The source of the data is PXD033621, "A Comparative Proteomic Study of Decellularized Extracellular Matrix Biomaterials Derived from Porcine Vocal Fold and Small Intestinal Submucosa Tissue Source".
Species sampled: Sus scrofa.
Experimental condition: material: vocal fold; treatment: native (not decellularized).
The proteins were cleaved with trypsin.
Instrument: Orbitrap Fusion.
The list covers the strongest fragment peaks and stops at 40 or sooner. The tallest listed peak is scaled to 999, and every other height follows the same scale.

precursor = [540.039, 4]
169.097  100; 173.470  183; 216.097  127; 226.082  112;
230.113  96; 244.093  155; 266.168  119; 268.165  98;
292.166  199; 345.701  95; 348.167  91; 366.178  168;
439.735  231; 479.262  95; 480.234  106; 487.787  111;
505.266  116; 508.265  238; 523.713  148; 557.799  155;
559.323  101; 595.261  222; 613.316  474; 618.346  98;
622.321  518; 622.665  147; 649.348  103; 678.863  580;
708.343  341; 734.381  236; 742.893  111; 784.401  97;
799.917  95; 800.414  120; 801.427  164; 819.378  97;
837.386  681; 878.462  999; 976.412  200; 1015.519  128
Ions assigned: 505.27 (y4) | 618.35 (y5) | 878.46 (y7) | 439.74 (y7^2) | 1015.52 (y8) | 508.27 (y8^2) | 557.80 (y9^2) | 622.32 (y10^2) | 678.86 (y11^2) | 742.89 (y12^2) | 799.92 (y13^2) | 622.67 (y16^3) | 292.17 (b2) | 559.32 (b5) | 801.43 (b7) | 613.32 (y10-18^2) | 734.38 (y12-17^2) | 784.40 (b7-17) | 169.10 (int. PA) | 230.11 (int. TQ) | 268.17 (int. PAV) | 348.17 (int. EVH-18) | 366.18 (int. EVH) | 479.26 (int. IEVH) | 800.41 (y13^2+i)
Peptide: YKPAVNQIEVHPYLTQEK [very strong]
Calculated monoisotopic mass: 2156.1266 Da
Explained intensity: 66%
Order not fixed by the main ion series: Y1-K2, P3-V5, P12-Y13, T15-K18
Probable second peptide in the scan: NEELDAMMK, 2+, precursor 540.74. Ions: 244.09 (b2) | 480.23 (y4) | 595.26 (y5) | 708.34 (y6) | 837.39 (y7)